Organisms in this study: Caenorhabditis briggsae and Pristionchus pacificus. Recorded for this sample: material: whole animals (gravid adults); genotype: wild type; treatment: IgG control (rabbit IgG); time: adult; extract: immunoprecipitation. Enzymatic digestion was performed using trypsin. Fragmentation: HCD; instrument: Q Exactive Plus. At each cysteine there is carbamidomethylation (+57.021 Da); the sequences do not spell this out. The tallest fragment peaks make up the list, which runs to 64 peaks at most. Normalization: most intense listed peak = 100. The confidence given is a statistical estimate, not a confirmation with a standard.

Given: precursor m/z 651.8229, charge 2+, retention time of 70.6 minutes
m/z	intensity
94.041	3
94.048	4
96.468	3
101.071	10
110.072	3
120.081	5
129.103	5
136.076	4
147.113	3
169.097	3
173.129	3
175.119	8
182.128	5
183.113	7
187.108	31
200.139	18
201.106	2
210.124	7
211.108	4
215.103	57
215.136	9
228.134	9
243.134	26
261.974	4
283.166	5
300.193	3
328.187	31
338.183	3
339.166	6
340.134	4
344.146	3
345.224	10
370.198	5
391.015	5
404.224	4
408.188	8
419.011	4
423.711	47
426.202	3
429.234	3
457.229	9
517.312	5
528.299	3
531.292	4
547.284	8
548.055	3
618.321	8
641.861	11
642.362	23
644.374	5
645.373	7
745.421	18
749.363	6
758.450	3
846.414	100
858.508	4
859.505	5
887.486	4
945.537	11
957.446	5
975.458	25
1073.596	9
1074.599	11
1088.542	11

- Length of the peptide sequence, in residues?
  12 amino acid residues.

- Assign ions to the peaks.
  y1+ at 175.119 | y3+ at 345.224 | y5+ at 547.284 | y6+ at 618.321 | y7+ at 749.363 | y8+ at 846.414 | y8++ at 423.711 | y9+ at 975.458 | y10+ at 1088.542 | b2+ at 215.103 | b3+ at 328.187 | b4+ at 457.229 | y9-H2O+ at 957.446 | a2+ at 187.108 | a3+ at 300.193 | a4+ at 429.234 | internal IE at 243.134

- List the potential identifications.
  DVIEPMASDGLR (very strong)